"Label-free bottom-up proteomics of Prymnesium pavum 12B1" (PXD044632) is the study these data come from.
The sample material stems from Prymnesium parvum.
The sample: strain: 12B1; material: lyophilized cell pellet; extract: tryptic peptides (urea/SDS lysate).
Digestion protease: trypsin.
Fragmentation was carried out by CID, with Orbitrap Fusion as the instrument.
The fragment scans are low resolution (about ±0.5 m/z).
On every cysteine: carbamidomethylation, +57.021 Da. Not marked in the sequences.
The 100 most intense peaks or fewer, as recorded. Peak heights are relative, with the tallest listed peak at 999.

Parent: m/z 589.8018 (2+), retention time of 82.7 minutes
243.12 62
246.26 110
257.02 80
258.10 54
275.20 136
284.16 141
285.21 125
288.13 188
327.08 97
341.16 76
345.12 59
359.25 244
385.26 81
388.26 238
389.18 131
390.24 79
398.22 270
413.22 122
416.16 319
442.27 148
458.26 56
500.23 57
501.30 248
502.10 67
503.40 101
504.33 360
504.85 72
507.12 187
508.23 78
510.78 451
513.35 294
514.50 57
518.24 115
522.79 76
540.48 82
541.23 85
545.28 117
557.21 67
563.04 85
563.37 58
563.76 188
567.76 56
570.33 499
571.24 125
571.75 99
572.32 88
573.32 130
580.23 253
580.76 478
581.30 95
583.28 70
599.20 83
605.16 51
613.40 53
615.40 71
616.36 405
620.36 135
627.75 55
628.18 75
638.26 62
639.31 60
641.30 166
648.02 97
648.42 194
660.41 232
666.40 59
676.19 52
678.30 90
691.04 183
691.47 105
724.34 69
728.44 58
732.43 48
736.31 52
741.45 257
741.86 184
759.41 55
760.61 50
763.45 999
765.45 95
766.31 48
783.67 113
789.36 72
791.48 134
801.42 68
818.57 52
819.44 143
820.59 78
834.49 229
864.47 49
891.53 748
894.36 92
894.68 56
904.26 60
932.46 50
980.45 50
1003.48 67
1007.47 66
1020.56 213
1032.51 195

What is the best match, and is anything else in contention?
SAEGAFDLLQK
Match probability: 0.99
Runners-up: none

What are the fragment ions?
275.20 y2, 288.13 b3, 327.08 b4-H2O, 345.12 b4, 388.26 y3, 398.22 b5-H2O, 416.16 b5, 501.30 y4, 502.10 y4 M+1, 510.78 y9^2+, 545.28 b6-H2O, 563.37 b6, 580.76 p-H2O^2+, 616.36 y5, 678.30 b7, 763.45 y6, 791.48 b8, 834.49 y7, 891.53 y8, 1003.48 y9-NH3, 1020.56 y9, 1032.51 b10

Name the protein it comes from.
Dynein-1, subspecies f (AB1Y20_002408, A0AB34JBM8), residues 758 to 768.

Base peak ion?
That's y6 at m/z 763.45, in other words the last 6 residues (FDLLQK), charge 1+.

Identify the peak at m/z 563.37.
At m/z 563.37 the ion is b6, which denotes the first 6 residues (SAEGAF), charge 1+.